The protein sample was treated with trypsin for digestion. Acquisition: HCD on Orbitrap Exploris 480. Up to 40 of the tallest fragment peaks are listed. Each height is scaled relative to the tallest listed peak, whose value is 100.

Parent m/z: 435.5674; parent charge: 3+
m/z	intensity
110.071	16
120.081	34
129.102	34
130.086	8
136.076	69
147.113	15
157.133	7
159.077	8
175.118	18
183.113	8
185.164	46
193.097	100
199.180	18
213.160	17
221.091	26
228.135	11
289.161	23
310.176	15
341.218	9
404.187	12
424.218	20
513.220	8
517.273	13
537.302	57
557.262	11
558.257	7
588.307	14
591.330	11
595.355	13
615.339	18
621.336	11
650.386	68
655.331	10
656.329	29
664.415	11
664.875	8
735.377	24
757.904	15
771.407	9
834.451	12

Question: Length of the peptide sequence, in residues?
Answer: The peptide has 11 residues.

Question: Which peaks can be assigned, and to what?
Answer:
- y1, 175.118
- y2, 289.161
- y3, 404.187
- y4, 517.273
- y5, 588.307
- y6, 735.377
- y7, 834.451
- b2, 228.135
- b7-NH3, 771.407
- F immonium, 120.081

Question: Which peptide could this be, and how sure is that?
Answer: LNDKVFALDNR (prob. 99%)

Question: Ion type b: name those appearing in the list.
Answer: b2.

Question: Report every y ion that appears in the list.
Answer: y1, y2, y3, y4, y5, y6 and y7.